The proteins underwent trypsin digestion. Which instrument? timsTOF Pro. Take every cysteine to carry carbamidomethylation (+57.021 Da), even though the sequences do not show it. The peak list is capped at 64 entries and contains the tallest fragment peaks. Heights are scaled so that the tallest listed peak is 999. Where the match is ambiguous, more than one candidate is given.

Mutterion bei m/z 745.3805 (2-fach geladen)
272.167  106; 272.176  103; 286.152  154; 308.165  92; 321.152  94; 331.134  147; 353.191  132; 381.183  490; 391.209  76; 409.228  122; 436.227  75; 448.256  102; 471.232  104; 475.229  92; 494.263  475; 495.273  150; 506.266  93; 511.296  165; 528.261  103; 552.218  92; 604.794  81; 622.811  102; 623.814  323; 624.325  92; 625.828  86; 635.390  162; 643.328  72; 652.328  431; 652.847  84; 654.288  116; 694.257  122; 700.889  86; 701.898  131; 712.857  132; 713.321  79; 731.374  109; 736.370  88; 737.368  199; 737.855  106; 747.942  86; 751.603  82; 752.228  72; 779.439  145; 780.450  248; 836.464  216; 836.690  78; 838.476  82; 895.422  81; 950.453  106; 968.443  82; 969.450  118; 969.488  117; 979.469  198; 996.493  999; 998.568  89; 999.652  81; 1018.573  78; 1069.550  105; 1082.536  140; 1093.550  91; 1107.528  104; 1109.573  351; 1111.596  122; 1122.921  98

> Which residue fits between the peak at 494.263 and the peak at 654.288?
Peak-to-peak difference 160.025; matches cysteine (C) with carbamidomethylation, residue mass 160.031.

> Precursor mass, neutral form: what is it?
Evaluating 2 × (m/z − 1.00728) gives 1488.746 Da.

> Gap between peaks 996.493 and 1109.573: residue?
gap=113.080; residue=leucine or isoleucine (L/I); residue mass=113.084

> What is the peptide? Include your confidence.
SVGHICGGSLIHPR
Match confidence: secure, 99%
Runners-up: none found

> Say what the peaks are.
y2+: 272.167
internal-GHI: 308.165
a4+: 353.191
b4+: 381.183
y3+: 409.228
b5+: 494.263
y11++: 623.814
y5+: 635.390
y12-H2O++: 643.328
y12++: 652.328
b6+: 654.288
parent-H2O++: 736.370
y7+: 779.439
y8+: 836.464
b10+: 968.443
y9-NH3+: 979.469
y9+: 996.493
y10+: 1109.573